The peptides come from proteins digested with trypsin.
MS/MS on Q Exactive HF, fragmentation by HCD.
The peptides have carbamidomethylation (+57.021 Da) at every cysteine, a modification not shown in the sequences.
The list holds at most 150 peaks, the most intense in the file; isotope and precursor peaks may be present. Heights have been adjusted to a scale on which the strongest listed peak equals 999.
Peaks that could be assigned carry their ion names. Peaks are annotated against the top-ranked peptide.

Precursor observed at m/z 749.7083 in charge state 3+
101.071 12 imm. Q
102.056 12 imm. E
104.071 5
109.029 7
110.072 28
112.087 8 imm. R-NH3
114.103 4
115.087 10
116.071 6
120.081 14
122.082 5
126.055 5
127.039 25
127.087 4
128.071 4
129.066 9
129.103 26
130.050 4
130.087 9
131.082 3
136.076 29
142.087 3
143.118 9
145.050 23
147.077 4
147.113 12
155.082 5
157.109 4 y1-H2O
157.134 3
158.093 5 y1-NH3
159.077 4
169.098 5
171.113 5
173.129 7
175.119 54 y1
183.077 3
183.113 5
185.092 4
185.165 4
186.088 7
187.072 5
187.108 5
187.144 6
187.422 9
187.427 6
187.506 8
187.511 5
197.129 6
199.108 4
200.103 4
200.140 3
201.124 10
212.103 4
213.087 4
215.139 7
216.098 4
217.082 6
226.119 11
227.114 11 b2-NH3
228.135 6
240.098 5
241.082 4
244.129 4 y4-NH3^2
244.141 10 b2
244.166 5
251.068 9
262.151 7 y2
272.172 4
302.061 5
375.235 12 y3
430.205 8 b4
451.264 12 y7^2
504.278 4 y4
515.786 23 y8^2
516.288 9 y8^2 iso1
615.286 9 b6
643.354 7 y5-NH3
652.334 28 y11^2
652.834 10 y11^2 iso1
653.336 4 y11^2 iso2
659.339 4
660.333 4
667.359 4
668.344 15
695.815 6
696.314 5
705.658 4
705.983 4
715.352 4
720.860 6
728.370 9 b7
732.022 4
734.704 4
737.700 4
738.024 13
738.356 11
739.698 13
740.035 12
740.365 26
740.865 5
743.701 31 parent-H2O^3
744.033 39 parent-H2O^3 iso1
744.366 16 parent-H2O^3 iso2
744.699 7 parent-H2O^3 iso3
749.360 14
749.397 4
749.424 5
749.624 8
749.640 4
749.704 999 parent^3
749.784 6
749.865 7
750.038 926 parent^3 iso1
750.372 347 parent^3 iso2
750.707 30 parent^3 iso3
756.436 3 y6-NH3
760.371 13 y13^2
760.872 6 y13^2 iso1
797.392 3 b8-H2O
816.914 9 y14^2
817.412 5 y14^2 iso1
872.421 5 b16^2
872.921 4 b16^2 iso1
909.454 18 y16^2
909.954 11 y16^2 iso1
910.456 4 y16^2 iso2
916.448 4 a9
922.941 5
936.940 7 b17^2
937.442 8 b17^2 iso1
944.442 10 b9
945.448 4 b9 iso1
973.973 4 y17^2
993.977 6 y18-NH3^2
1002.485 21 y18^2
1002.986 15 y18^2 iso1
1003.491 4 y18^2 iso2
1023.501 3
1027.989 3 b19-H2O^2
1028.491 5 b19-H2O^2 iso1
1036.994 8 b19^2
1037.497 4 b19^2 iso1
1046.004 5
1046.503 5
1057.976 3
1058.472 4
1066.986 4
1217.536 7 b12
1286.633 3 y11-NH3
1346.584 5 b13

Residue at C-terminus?
R, that is, arginine.

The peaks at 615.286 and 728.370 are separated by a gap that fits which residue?
For a gap of 113.084, the match is leucine or isoleucine (L/I), with residue mass 113.084.

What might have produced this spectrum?
SRGEGQISEGSEEQIRELSR (0.99)

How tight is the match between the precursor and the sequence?
With a calculated m/z of 749.7035, the error comes to +6.4 ppm.

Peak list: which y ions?
y1, y2, y3, y4, y7, y8, y11, y13, y14, y16, y17 and y18.